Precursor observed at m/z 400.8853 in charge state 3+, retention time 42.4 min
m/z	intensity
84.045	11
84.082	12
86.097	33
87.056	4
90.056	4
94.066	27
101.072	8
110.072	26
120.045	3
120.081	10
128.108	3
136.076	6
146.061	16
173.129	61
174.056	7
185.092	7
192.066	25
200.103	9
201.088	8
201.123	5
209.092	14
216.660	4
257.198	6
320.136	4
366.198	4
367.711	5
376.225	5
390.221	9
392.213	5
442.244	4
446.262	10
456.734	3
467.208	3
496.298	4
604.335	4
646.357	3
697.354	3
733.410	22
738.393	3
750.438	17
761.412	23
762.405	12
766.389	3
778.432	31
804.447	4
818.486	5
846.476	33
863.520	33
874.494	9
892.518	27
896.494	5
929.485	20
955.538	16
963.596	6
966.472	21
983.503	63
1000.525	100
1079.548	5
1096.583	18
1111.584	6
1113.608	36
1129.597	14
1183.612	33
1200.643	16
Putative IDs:
1) SLFRWRHQA: 0.99
Chemical formula: C55H81N19O12 | Monoisotopic mass: 1199.6312 Da | Precursor mass error: +2.4 ppm | Share of listed intensity explained: 47% | Backbone bonds with an ion: 5 of 8 | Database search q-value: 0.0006 | Protein match: Hsp90 co-chaperone Cdc37 (CDC37, Q16543) | Position in protein: 27-35 | Protein's organism: Homo sapiens | Observed mass: 1199.634 Da | Order not fixed by the main ion series: F3-R4, W5-R6, H7-Q8
Ions assigned: 90.056: y1 | 697.354: y5 | 1000.525: y7 | 1113.608: y8 | 201.123: b2 | 846.476: b6 | 1111.584: b8 | 200.103: y2-18 | 201.088: y2-17 | 983.503: y7-17 | 1096.583: y8-17 | 173.129: a2 | 1200.643: prec | 646.357: int FRWR | 84.045: imm. Q-17 | 86.097: imm. L/I | 101.072: imm. Q | 110.072: imm. H | 120.081: imm. F

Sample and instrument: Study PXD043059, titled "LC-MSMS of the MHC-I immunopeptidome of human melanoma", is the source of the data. The specimen is from Homo sapiens. Experimental condition: extract: MHC class I immunoprecipitated peptides. The peptides under study were measured in the absence of a protease digestion step. Data acquired on orbitrap.